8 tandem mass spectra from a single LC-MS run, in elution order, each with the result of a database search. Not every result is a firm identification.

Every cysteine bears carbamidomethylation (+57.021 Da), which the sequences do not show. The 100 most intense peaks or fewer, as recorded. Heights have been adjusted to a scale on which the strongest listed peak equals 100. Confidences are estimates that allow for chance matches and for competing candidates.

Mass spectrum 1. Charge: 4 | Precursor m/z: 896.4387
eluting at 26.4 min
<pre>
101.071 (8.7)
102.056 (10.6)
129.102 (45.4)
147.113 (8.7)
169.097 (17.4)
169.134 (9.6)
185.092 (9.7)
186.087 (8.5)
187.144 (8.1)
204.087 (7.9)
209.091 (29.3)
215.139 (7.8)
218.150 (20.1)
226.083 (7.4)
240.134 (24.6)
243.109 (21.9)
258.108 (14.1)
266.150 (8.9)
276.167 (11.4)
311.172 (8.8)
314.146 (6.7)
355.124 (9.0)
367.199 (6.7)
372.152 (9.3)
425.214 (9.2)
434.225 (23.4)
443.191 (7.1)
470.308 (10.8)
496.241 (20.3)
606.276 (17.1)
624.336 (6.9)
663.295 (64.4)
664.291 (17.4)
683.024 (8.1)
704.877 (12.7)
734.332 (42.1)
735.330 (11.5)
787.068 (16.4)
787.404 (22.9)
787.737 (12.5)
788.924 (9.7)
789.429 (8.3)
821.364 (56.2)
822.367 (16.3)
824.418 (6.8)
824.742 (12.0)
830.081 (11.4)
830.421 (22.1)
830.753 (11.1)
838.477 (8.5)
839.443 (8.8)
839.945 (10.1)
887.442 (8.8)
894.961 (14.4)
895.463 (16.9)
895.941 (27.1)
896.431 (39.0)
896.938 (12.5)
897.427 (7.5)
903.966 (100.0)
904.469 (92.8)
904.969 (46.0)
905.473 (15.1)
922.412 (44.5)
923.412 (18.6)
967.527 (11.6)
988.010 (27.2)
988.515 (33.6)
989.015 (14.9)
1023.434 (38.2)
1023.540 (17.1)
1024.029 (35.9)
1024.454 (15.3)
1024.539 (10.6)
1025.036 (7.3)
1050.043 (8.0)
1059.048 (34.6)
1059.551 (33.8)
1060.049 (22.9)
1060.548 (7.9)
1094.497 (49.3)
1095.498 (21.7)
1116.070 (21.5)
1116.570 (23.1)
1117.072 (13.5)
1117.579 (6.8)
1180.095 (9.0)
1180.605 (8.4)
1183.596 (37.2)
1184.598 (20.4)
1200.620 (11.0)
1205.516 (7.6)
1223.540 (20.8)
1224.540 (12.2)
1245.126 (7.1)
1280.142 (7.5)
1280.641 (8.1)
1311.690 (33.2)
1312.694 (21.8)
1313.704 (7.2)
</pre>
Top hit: TLVRPAAEESEKPPATEPAAANQEATTSAGGDSEAK picked at isotope +1
Certainty: almost certain, 99%
Backbone bonds with an ion: 24 of 35; Neutral mass: 3581.726 Da (M+1 peak); Order not shown by the fragments: T1-L2, V3-R4, P5-E8, S10-E11, P14-A15, P18-A19, G31-D32, S33-E34
Assigned peaks: 101.07: Imm-Q, 102.06: Imm-E, 129.10: y1-H2O, 147.11: y1, 169.10: PA internal, 186.09: AN internal, 187.14: a2, 215.14: b2, 218.15: y2, 240.13: PAA internal, 243.11: NQ internal, 258.11: QE internal, 266.15: PPA internal, 311.17: PAAA internal, 314.15: ANQ internal, 367.20: PPAT internal, 372.15: NQE internal, 425.21: PAAAN internal, 434.23: y4, 443.19: ANQE internal, 470.31: b4, 496.24: PPATE internal, 606.28: y6, 663.30: y7, 704.88: b13^2, 734.33: y8, 735.33: y8 isotope, 787.07: b23^3, 787.40: b23^3 isotope, 787.74: b23^3 2nd isotope, 788.92: b15^2, 789.43: b15^2 isotope, 821.36: y9, 822.37: y9 isotope, 830.08: b24^3, 830.42: b24^3 isotope, 830.75: b24^3 2nd isotope, 838.48: b8, 839.44: b16^2, 839.95: b16^2 isotope, 887.44: b26^3, 903.97: b17^2, 904.47: b17^2 isotope, 904.97: b17^2 2nd isotope, 905.47: b17^2 3rd isotope, 922.41: y10, 923.41: y10 isotope, 967.53: b9, 988.01: b19^2, 988.52: b19^2 isotope, 989.02: b19^2 2nd isotope, 1050.04: b21-H2O^2, 1059.05: b21^2, 1059.55: b21^2 isotope, 1060.05: b21^2 2nd isotope, 1060.55: b21^2 3rd isotope, 1094.50: y12, 1095.50: y12 isotope, 1116.07: b22^2, 1116.57: b22^2 isotope, 1117.07: b22^2 2nd isotope, 1117.58: b22^2 3rd isotope, 1180.10: b23^2, 1180.61: b23^2 isotope, 1183.60: b11, 1184.60: b11 isotope, 1223.54: y13, 1224.54: y13 isotope, 1280.14: b25^2, 1280.64: b25^2 isotope, 1311.69: b12, 1312.69: b12 isotope, 1313.70: b12 2nd isotope

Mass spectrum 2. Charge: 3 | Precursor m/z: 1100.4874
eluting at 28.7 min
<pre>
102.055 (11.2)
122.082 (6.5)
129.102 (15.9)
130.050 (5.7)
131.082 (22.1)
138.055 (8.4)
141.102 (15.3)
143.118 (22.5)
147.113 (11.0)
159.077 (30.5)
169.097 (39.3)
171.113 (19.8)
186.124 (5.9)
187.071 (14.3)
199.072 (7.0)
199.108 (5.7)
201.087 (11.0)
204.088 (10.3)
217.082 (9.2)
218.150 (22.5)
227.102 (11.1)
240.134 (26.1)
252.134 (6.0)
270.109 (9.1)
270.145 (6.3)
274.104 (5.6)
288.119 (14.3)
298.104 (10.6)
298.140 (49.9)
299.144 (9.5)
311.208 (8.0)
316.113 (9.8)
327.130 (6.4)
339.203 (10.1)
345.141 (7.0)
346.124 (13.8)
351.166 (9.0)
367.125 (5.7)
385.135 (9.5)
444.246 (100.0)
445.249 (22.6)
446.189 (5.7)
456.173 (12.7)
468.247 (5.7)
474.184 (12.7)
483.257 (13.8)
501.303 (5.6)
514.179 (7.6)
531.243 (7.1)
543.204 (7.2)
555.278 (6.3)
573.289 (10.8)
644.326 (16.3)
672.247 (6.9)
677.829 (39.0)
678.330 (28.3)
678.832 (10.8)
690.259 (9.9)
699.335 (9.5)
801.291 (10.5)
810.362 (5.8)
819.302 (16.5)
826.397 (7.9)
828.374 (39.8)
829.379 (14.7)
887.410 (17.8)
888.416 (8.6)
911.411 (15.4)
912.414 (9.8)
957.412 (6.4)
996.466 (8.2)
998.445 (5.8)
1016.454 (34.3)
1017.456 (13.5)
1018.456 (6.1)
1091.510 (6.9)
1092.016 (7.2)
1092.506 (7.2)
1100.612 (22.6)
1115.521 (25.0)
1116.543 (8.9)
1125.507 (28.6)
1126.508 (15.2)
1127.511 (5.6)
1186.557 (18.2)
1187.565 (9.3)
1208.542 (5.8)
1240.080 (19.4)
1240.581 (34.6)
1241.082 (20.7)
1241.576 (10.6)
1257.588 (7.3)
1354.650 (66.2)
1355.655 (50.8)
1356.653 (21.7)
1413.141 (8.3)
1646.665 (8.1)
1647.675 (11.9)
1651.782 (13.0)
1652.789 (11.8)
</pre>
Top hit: SAEGESEEPAEGKSEEPAEPAAVENEAEPEAK picked at isotope +2
Certainty: almost certain, 99%
Backbone bonds with an ion: 19 of 31; Neutral mass: 3298.440 Da (M+2 peak); Order not shown by the fragments: S1-A2, S6-E7, P9-E11, G12-E16, P17-E19, N25-E26, P29-E30
Assigned peaks: 102.06: Imm-E, 129.10: y1-H2O, 131.08: a2, 141.10: PA-CO internal, 143.12: AV-CO internal, 147.11: y1, 159.08: b2, 169.10: PA internal, 171.11: AV internal, 186.12: GK internal, 187.07: EG internal, 199.07: ES-H2O internal, 199.11: EP-CO internal, 201.09: AE internal, 217.08: ES internal, 218.15: y2, 227.10: EP internal, 240.13: PAA internal, 270.11: b3-H2O, 274.10: GES internal, 288.12: b3, 298.10: EGE-H2O internal, 298.14: EPA internal, 299.14: EPA internal isotope, 316.11: EGE internal, 327.13: b4-H2O, 339.20: PAAV internal, 345.14: b4, 346.12: ESE internal, 444.25: y4, 445.25: y4 isotope, 446.19: a5, 456.17: b5-H2O, 468.25: PAAVE internal, 474.18: b5, 483.26: PAEGK internal, 543.20: b6-H2O, 555.28: y5-H2O, 573.29: y5, 644.33: y6, 672.25: b7-H2O, 677.83: y13^2, 678.33: y13^2 isotope, 678.83: y13^2 2nd isotope, 690.26: b7, 801.29: b8-H2O, 819.30: b8, 826.40: y16^2, 887.41: y8, 888.42: y8 isotope, 998.45: y9-H2O, 1016.45: y9, 1017.46: y9 isotope, 1018.46: y9 2nd isotope, 1091.51: y21^2, 1092.02: y21^2 isotope, 1115.52: y10, 1186.56: y11, 1187.57: y11 isotope, 1240.08: y24^2, 1240.58: y12-NH3, 1241.58: y12-NH3 isotope, 1257.59: y12, 1354.65: y13, 1355.66: y13 isotope, 1356.65: y13 2nd isotope, 1646.67: b16, 1647.68: b16 isotope, 1651.78: y16, 1652.79: y16 isotope

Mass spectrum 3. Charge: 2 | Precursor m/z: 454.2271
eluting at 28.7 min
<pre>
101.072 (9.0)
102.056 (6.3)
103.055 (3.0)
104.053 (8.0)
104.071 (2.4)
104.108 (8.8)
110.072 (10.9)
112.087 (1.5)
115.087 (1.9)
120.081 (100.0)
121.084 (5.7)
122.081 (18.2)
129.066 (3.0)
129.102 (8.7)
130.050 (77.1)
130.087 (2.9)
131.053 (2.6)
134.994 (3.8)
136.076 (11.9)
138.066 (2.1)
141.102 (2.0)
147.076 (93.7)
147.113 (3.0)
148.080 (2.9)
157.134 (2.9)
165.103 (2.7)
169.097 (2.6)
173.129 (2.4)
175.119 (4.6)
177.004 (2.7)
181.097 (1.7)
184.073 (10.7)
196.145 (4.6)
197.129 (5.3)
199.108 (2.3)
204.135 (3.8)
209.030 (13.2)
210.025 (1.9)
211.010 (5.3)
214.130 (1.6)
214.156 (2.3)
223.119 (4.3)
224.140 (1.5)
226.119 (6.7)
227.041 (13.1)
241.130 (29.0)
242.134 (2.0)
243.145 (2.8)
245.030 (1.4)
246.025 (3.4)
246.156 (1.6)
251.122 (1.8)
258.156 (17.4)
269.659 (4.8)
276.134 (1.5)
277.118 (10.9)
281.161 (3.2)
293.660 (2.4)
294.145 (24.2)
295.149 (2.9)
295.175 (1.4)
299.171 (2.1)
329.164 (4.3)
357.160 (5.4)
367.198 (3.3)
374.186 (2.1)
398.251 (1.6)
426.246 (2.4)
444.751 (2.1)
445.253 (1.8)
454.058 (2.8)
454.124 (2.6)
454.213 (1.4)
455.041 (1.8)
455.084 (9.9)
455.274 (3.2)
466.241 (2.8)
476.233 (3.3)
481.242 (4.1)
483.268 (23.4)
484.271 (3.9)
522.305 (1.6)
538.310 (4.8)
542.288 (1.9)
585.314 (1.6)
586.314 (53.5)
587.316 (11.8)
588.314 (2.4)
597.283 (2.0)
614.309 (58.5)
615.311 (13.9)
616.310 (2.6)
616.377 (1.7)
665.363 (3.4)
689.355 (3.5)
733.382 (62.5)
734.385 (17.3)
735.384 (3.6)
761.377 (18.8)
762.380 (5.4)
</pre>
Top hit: TRPAGMFQ
Certainty: highly likely, 95%
Backbone bonds with an ion: 5 of 7; Neutral mass: 906.440 Da; Peptide ends: one end was not made by the enzyme; Order not shown by the fragments: T1-R2, P3-A4
Assigned peaks: 101.07: Imm-Q, 104.05: Imm-M, 112.09: Imm-R-NH3, 120.08: Imm-F, 121.08: Imm-F isotope, 129.07: y1-H2O, 130.05: y1-NH3, 131.05: y1-NH3 isotope, 141.10: PA-CO internal, 147.08: y1, 148.08: y1 isotope, 169.10: PA internal, 226.12: PAG internal, 241.13: b2-NH3, 242.13: b2-NH3 isotope, 258.16: b2, 276.13: y2-H2O, 277.12: y2-NH3, 294.15: y2, 295.15: y2 isotope, 357.16: PAGM internal, 398.25: a4, 426.25: b4, 455.27: a5, 466.24: b5-NH3, 483.27: b5, 484.27: b5 isotope, 586.31: a6, 587.32: a6 isotope, 588.31: a6 2nd isotope, 597.28: b6-NH3, 614.31: b6, 615.31: b6 isotope, 616.31: b6 2nd isotope, 733.38: a7, 734.39: a7 isotope, 735.38: a7 2nd isotope, 761.38: b7, 762.38: b7 isotope

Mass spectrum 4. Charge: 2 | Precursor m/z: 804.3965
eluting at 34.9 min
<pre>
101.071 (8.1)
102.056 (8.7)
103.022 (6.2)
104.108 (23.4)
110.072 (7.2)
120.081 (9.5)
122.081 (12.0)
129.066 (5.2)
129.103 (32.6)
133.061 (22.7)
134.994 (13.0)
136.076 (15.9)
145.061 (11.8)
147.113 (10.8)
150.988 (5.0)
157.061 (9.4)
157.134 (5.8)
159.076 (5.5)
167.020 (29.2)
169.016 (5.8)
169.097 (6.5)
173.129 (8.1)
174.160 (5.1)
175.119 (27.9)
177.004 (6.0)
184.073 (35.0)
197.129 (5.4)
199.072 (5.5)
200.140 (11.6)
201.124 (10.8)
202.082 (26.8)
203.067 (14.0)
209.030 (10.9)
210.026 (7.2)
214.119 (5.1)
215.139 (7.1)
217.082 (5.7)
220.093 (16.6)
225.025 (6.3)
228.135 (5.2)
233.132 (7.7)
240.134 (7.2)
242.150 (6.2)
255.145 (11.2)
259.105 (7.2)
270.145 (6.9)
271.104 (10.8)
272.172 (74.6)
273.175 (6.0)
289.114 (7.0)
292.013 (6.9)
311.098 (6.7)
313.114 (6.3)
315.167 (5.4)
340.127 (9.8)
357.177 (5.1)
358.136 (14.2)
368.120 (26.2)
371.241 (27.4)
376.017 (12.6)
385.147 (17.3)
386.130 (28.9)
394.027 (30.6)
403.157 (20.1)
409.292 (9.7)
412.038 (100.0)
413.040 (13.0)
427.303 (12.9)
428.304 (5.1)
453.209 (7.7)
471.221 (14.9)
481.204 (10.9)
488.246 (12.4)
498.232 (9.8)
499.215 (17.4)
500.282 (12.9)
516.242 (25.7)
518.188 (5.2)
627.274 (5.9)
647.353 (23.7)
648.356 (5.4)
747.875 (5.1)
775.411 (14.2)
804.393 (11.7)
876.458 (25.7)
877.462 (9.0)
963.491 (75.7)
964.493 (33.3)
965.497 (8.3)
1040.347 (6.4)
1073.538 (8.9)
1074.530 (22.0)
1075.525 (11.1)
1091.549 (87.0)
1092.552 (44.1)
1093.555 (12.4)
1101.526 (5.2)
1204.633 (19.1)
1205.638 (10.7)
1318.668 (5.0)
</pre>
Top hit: SGGSNIQSTQFEVPR picked at isotope +1
Certainty: almost certain, 99%
Backbone bonds with an ion: 13 of 14; Neutral mass: 1606.778 Da (M+1 peak); Order not shown by the fragments: S1-G2
Assigned peaks: 101.07: Imm-Q, 102.06: Imm-E, 120.08: Imm-F, 145.06: b2, 175.12: y1, 184.07: b3-H2O, 197.13: VP internal, 200.14: NI-CO internal, 202.08: b3, 228.14: NI internal, 242.15: IQ internal, 255.15: y2-NH3, 259.11: GSN internal, 271.10: b4-H2O, 272.17: y2, 273.18: y2 isotope, 289.11: b4, 315.17: SNI internal, 371.24: y3, 385.15: b5-H2O, 386.13: b5-NH3, 403.16: b5, 488.25: a6, 498.23: b6-H2O, 499.22: b6-NH3, 500.28: y4, 516.24: b6, 627.27: b7-NH3, 647.35: y5, 648.36: y5 isotope, 775.41: y6, 876.46: y7, 877.46: y7 isotope, 963.49: y8, 964.49: y8 isotope, 965.50: y8 2nd isotope, 1073.54: y9-H2O, 1074.53: y9-NH3, 1075.53: y9-NH3 isotope, 1091.55: y9, 1092.55: y9 isotope, 1093.56: y9 2nd isotope, 1204.63: y10, 1205.64: y10 isotope, 1318.67: y11

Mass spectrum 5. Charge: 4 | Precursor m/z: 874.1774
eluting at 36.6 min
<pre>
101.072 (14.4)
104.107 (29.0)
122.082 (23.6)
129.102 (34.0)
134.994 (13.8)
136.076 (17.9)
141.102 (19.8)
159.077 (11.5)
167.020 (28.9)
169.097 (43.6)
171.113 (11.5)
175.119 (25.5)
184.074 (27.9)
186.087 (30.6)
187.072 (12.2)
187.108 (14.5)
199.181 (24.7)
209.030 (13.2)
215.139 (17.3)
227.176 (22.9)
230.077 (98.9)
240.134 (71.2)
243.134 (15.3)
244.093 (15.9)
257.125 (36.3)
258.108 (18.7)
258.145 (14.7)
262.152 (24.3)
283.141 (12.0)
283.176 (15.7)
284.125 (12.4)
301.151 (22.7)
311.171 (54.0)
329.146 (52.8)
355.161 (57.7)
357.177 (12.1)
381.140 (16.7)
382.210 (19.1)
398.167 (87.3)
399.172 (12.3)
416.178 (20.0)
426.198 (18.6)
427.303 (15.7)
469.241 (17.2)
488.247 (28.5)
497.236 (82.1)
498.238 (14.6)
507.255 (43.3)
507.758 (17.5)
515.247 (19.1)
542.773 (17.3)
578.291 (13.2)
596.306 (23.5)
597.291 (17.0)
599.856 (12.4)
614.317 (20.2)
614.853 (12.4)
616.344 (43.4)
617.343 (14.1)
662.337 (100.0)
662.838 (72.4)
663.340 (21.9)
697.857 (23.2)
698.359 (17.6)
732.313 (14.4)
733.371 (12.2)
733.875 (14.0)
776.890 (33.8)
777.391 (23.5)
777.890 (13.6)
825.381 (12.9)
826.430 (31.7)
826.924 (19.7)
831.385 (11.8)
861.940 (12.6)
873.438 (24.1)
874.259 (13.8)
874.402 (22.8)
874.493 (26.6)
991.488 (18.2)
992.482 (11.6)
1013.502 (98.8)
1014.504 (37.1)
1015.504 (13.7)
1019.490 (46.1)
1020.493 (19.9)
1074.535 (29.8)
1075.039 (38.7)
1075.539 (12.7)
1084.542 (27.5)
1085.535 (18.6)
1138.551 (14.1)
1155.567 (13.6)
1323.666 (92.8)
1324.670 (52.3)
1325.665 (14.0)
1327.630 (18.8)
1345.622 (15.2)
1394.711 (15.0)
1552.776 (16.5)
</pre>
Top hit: DNVSVVGSSSGIDQPAADAAVSAAPAAAPANDKPESR picked at isotope +1
Certainty: almost certain, 98%
Backbone bonds with an ion: 19 of 36; Neutral mass: 3492.680 Da (M+1 peak); Order not shown by the fragments: D1-N2, G7-Q14, P15-A19, P25-A26, P29-D32, P34-E35
Assigned peaks: 101.07: Imm-Q, 141.10: PA-CO internal, 159.08: SA internal, 169.10: PA internal, 171.11: GI internal, 175.12: y1, 186.09: AN internal, 187.07: AD internal, 187.11: VS internal, 230.08: b2, 240.13: PAA internal, 244.09: DQ internal, 258.11: AAD internal, 258.15: SGI internal, 262.15: y2, 283.14: PAN internal, 301.15: a3, 311.17: AAPA internal, 329.15: b3, 355.16: PAAD internal, 357.18: IDQ internal, 398.17: b4-H2O, 399.17: b4-H2O isotope, 416.18: b4, 426.20: PAADA internal, 488.25: y4, 497.24: b5-H2O, 498.24: b5-H2O isotope, 507.26: y9^2, 507.76: y9^2 isotope, 515.25: b5, 542.77: y10^2, 578.29: y11^2, 596.31: b6-H2O, 597.29: b6-NH3, 614.32: b6, 616.34: y5, 617.34: y5 isotope, 662.34: y13^2, 662.84: y13^2 isotope, 663.34: y13^2 2nd isotope, 697.86: y14^2, 698.36: y14^2 isotope, 733.37: y15^2, 733.88: y15^2 isotope, 776.89: y16^2, 777.39: y16^2 isotope, 777.89: y16^2 2nd isotope, 826.43: y17^2, 826.92: y17^2 isotope, 861.94: y18^2, 1013.50: y9, 1014.50: y9 isotope, 1015.50: y9 2nd isotope, 1074.54: y23^2, 1075.04: y23^2 isotope, 1075.54: y23^2 2nd isotope, 1084.54: y10, 1155.57: y11, 1323.67: y13, 1324.67: y13 isotope, 1325.67: y13 2nd isotope, 1345.62: b14, 1394.71: y14, 1552.78: y16

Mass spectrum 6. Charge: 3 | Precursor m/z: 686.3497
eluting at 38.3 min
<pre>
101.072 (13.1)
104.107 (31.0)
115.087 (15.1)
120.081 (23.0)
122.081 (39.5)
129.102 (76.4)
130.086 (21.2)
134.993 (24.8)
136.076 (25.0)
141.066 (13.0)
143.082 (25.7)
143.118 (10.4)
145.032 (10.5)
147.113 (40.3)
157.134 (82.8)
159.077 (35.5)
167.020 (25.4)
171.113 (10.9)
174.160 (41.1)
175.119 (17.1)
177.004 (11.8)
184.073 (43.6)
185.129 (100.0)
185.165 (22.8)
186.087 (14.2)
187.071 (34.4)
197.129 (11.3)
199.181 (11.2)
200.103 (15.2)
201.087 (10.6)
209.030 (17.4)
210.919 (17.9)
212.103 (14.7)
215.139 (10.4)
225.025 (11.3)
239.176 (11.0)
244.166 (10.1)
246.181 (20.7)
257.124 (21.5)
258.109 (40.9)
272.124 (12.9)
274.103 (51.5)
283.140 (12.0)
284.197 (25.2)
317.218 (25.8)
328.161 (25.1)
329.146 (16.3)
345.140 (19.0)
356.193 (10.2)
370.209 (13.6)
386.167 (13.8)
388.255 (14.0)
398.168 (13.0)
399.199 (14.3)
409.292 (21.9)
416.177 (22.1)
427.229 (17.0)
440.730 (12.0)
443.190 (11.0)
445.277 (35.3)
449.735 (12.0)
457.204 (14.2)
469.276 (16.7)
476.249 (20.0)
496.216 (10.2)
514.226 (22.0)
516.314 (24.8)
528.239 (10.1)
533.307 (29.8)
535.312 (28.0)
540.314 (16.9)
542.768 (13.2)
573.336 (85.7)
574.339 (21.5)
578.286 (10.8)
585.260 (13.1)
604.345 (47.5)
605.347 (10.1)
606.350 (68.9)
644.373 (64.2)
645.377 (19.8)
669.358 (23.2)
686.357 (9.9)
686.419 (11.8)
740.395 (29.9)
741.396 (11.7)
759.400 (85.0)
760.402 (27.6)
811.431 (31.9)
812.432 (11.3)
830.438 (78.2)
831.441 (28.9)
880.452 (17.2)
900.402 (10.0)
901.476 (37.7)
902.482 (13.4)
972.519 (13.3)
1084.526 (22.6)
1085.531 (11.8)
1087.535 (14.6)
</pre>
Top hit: ALVGGAAEAASADAAADAGAGAAVK picked at isotope +1
Certainty: almost certain, 99%
Backbone bonds with an ion: 20 of 24; Neutral mass: 2056.027 Da (M+1 peak); Order not shown by the fragments: A1-L2, G4-A6, S11-A12
Assigned peaks: 129.10: y1-H2O, 130.09: y1-NH3, 147.11: y1, 157.13: a2, 185.13: b2, 186.09: GGA internal, 200.10: GAA internal, 246.18: y2, 257.12: GGAA internal, 258.11: ADA internal, 272.12: AAE internal, 274.10: SAD internal, 284.20: b3, 317.22: y3, 329.15: GAAE internal, 345.14: ASAD internal, 388.26: y4, 445.28: y5, 469.28: b6, 516.31: y6, 540.31: b7, 573.34: y7, 574.34: y7 isotope, 644.37: y8, 645.38: y8 isotope, 669.36: b8, 740.40: b9, 741.40: b9 isotope, 759.40: y9, 760.40: y9 isotope, 811.43: b10, 812.43: b10 isotope, 830.44: y10, 831.44: y10 isotope, 880.45: b11-H2O, 901.48: y11, 902.48: y11 isotope, 972.52: y12, 1084.53: b13, 1085.53: b13 isotope, 1087.54: y13

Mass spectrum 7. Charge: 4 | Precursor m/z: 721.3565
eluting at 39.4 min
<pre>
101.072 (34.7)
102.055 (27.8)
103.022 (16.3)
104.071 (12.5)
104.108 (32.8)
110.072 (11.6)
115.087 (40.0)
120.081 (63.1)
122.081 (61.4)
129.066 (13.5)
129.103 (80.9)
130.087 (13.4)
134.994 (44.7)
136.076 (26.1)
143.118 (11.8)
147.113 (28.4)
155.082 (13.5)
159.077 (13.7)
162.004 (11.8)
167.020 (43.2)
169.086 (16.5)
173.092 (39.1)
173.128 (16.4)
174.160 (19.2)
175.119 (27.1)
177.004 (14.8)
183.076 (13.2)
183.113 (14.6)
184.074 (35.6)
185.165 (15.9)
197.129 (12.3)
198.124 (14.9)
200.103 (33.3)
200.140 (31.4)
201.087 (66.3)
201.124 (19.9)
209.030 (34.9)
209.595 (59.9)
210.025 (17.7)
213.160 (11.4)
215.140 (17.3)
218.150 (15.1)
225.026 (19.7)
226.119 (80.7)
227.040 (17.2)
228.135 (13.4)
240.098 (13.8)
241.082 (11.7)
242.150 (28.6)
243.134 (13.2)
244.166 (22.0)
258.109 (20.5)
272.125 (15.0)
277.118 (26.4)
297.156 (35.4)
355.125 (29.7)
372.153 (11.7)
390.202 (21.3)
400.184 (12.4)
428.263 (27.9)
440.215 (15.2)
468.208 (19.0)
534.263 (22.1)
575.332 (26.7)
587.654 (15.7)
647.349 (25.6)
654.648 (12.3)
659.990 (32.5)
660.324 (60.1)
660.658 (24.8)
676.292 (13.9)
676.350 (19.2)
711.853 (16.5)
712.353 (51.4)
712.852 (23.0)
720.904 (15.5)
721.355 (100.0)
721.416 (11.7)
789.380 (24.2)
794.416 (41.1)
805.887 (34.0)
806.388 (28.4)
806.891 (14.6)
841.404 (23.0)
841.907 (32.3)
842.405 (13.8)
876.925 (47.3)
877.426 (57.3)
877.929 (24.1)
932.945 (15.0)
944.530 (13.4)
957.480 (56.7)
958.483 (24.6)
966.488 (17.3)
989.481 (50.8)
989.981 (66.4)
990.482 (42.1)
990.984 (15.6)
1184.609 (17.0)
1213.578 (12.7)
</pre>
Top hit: AEAQFEILPQAAGSDGEAKKEEGSAFAK picked at isotope +3
Certainty: more likely than not, 75%
Alternatives: AEAQFEILPQ[Deamidated]AAGSDGEAKKEEGSAFAK picked at isotope +2, less likely, 15%
Neutral mass: 2881.397 Da (M+3 peak)
Assigned peaks (first sequence): 101.07: Imm-Q, 102.06: Imm-E, 120.08: Imm-F, 129.10: y1-H2O, 130.09: y1-NH3, 147.11: y1, 173.09: a2, 183.08: b2-H2O, 183.11: y3^2, 200.10: AAG internal, 200.14: y2-H2O, 201.09: b2, 201.12: y2-NH3, 218.15: y2, 240.10: GEA-H2O internal, 258.11: GEA internal, 272.13: b3, 297.16: PQA internal, 390.20: FEI internal, 400.18: b4, 659.99: y20^3, 660.32: y20^3 isotope, 660.66: y20^3 2nd isotope, 676.29: b6, 676.35: y13^2, 789.38: b7, 805.89: y16^2, 806.39: y16^2 isotope, 806.89: y16^2 2nd isotope, 841.40: y17^2, 841.91: y17^2 isotope, 842.41: y17^2 2nd isotope, 876.93: y18^2, 877.43: y18^2 isotope, 877.93: y18^2 2nd isotope, 966.49: y9, 989.48: y20^2, 989.98: y20^2 isotope, 990.48: y20^2 2nd isotope, 990.98: y20^2 3rd isotope, 1213.58: b24-H2O^2

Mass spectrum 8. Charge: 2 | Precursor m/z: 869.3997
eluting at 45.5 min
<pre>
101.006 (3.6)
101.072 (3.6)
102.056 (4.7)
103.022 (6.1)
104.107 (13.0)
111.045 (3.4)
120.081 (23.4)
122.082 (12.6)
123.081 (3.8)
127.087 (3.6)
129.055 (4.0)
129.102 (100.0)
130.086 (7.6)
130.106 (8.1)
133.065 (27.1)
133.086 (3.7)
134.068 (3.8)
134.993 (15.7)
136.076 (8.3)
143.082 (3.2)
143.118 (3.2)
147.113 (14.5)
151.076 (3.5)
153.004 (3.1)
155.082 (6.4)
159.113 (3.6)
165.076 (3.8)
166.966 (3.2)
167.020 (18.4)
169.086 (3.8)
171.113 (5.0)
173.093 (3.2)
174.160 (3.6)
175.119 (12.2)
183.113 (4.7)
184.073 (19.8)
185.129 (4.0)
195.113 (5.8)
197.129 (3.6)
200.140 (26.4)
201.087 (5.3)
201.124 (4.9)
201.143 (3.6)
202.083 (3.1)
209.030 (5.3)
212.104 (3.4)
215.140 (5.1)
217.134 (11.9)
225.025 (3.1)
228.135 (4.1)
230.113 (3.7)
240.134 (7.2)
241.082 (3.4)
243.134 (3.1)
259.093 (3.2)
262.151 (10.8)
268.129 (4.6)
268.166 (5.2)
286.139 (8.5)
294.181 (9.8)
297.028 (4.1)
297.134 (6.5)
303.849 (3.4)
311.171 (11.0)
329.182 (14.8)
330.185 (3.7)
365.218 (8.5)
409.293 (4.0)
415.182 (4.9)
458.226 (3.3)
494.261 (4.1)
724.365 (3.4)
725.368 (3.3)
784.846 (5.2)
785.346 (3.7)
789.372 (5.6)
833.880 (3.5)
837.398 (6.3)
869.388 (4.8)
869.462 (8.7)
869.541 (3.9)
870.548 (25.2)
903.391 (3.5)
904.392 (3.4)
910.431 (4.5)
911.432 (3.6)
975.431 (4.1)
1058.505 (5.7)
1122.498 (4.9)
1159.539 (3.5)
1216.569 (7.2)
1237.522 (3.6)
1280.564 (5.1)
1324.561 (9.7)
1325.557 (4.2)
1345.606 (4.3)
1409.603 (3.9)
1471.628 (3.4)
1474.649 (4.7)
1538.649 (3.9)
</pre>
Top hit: AKEEGTFADFM[Oxidation]EAFK picked at isotope +1
Certainty: almost certain, 99%
Backbone bonds with an ion: 8 of 14; Neutral mass: 1736.785 Da (M+1 peak); Order not shown by the fragments: A1-K2, G5-A8, D9-M11
Assigned peaks: 102.06: Imm-E, 120.08: Imm-F, 129.10: y1-H2O, 130.09: y1-NH3, 130.11: y1-H2O isotope, 147.11: y1, 183.11: b2-NH3, 200.14: b2, 201.14: b2 isotope, 294.18: y2, 311.17: b3-H2O, 329.18: b3, 330.19: b3 isotope, 365.22: y3, 458.23: b4, 494.26: y4, 724.37: y6-CH4SO, 725.37: y6-CH4SO isotope, 903.39: y7, 904.39: y7 isotope, 910.43: y8-CH4SO, 911.43: y8-CH4SO isotope

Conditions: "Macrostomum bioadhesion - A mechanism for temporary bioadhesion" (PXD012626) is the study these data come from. In terms of species, the sample is from Macrostomum lignano. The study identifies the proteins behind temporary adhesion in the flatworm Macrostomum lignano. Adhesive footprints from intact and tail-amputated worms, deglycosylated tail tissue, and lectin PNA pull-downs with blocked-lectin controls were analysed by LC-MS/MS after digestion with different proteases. Sample details: strain: DV1. Proteins were subjected to digestion with trypsin. For these measurements the instrument was Q Exactive and fragmentation was done by HCD.